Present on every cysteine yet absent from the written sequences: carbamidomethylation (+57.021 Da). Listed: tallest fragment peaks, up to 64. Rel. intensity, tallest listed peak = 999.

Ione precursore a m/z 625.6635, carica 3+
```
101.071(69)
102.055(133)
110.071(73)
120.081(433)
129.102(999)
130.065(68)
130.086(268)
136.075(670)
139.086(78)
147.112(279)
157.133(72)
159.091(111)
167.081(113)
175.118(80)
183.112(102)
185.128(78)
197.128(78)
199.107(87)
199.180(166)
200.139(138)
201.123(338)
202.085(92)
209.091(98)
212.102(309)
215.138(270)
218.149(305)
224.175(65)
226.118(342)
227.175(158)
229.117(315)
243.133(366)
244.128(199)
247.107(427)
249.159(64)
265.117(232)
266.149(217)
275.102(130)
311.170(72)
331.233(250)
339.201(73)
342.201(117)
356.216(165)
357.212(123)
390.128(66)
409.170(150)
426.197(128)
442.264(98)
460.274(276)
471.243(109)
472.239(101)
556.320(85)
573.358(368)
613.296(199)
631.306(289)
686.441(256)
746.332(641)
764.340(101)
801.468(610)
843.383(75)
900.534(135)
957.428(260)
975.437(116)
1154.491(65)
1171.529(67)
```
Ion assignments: 102.055 -> a1; 129.102 -> y1-H2O; 130.086 -> y1-NH3; 136.075 -> immonium Y; 147.112 -> y1; 157.133 -> int LA-CO; 185.128 -> int LA; 199.180 -> int LI-CO; 200.139 -> y2-H2O; 201.123 -> y2-NH3; 212.102 -> int PN; 215.138 -> int IE-CO; 218.149 -> y2; 227.175 -> int LI; 229.117 -> int LD; 243.133 -> int IE; 244.128 -> int DK; 265.117 -> a2; 275.102 -> b2-H2O; 311.170 -> int PNV; 331.233 -> y3; 342.201 -> int DLI; 356.216 -> int LIE; 357.212 -> int DKL; 390.128 -> b3-H2O; 426.197 -> int DPNV; 442.264 -> y4-H2O; 460.274 -> y4; 471.243 -> int DLIE; 472.239 -> int DKLD; 556.320 -> y10^2; 573.358 -> y5; 631.306 -> b5-H2O; 686.441 -> y6; 746.332 -> b6-H2O; 764.340 -> b6; 801.468 -> y7; 843.383 -> b7-H2O; 900.534 -> y8; 957.428 -> b8-H2O; 975.437 -> b8; 1171.529 -> b10-H2O
Peptide: EYDKLDPNVDLIELAK, probability 99%
PTMs: none
Molecular formula: C84H135N19O29
Monoisotopic mass: 1873.9673 Da
Precursor error: +0.7 ppm
Protein: Vesicle-fusing ATPase (Bma-nsf-1, A0A0K0IYW6)
Position in protein: 423-438
Precursor neutral mass: 1873.969 Da
Order not shown by the fragments: E1-D6, P7-N8

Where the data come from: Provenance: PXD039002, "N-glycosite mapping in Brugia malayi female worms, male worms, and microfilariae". The biological material was derived from Brugia malayi. enzyme=trypsin. Run on Q Exactive, fragmented with HCD.